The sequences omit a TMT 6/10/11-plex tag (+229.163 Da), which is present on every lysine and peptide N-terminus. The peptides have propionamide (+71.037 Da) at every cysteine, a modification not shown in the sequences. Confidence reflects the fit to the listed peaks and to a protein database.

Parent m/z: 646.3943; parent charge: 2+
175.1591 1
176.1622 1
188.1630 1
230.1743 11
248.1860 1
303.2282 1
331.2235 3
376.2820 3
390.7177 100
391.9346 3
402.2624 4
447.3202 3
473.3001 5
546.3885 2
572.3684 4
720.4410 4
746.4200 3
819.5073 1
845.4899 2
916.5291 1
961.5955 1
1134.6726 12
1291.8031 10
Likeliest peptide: TAAVCVAK (0.99)
PTMs: only the fixed ones; Molecular formula: C51[13C]8H104N12[15N]2O15S; Calculated monoisotopic mass: 1290.7735 Da; Mass error: +0.4 ppm; Bond coverage: 7 of 7; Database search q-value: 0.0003; Neutral mass: 1290.774 Da; Order not shown by the fragments: none
Fragment matches:
mz,ion
230.17,tag ion
303.23,a1
331.22,b1
376.28,y1
402.26,b2
447.32,y2
473.30,b3
546.39,y3
572.37,b4
720.44,y4
746.42,b5
819.51,y5
845.49,b6
916.53,b7
961.60,y7
1291.80,p

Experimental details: The origin of the sample is Mus musculus. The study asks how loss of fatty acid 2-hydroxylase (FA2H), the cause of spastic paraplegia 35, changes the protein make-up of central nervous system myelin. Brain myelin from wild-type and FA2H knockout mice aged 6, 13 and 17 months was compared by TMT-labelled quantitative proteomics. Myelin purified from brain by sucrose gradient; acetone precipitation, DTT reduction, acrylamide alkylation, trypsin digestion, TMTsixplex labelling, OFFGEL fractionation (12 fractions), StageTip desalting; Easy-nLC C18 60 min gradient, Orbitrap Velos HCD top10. Conditions of this sample: material: brain myelin; mixed conditions: wild type and FA2H knockout at 6, 13 and 17 months. Cleavage enzyme: trypsin. Instrument = LTQ Orbitrap Velos. Processing: isotope clusters collapsed and converted to charge 1; other peaks left as measured.